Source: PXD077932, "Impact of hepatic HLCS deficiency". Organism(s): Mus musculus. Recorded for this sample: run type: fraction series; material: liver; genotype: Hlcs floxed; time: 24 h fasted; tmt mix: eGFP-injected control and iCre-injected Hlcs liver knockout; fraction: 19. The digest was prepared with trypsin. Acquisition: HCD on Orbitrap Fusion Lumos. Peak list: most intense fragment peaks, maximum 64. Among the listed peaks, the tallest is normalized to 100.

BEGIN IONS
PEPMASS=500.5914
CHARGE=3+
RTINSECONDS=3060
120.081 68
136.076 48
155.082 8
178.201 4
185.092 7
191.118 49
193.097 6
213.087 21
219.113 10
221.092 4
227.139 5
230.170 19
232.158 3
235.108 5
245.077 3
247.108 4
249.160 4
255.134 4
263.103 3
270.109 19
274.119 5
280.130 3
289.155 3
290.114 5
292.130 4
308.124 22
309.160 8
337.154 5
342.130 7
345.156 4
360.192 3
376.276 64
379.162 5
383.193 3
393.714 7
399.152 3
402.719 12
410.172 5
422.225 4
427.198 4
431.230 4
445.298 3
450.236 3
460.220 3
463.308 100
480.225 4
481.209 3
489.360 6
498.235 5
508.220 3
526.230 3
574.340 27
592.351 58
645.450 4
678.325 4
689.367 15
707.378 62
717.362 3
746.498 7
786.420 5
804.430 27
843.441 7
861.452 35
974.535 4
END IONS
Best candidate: no peptide assigned
Precursor neutral mass: 1498.752 Da